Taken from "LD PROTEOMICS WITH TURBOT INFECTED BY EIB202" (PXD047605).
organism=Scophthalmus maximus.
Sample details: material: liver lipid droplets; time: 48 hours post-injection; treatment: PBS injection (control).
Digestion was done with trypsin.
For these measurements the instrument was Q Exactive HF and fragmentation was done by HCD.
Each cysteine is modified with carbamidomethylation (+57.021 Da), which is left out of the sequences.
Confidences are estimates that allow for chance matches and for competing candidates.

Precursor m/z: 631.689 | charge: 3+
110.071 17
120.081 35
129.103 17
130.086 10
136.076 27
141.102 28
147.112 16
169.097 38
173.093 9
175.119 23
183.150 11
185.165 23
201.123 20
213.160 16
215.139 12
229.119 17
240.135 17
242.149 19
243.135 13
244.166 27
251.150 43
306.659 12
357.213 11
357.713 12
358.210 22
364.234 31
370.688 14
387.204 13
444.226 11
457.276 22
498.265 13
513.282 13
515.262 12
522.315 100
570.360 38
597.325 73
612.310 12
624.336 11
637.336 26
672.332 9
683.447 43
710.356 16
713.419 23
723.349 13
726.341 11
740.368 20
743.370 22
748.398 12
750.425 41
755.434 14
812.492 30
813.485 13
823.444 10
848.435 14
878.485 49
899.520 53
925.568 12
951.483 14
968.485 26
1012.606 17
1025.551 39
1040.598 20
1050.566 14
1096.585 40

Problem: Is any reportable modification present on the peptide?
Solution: No reportable modification.

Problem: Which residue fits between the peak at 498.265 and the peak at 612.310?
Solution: The separation is 114.045, consistent with asparagine (N) at residue mass 114.043.

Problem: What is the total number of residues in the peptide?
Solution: The peptide is 16 residues long.

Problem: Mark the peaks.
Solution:
147.112  y1 +K
244.166  y2 +P
358.210  y3 +N
457.276  y4 +V
570.360  y5 +I
683.447  y6 +I
812.492  y7 +E
925.568  y8 +L
1040.598  y9 +D
242.149  b2 +LQ
498.265  b4 +QQ
612.310  b5 +N
740.368  b6 +Q
968.485  b8 +LD
129.103  y1-H2O
130.086  y1-NH3
723.349  b6-NH3

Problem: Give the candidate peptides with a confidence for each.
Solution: LQQQNQLDLEIIVNPK [99%]

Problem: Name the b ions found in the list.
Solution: b2, b4, b5, b6 and b8.

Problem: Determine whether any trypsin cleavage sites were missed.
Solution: Missed cleavages: none.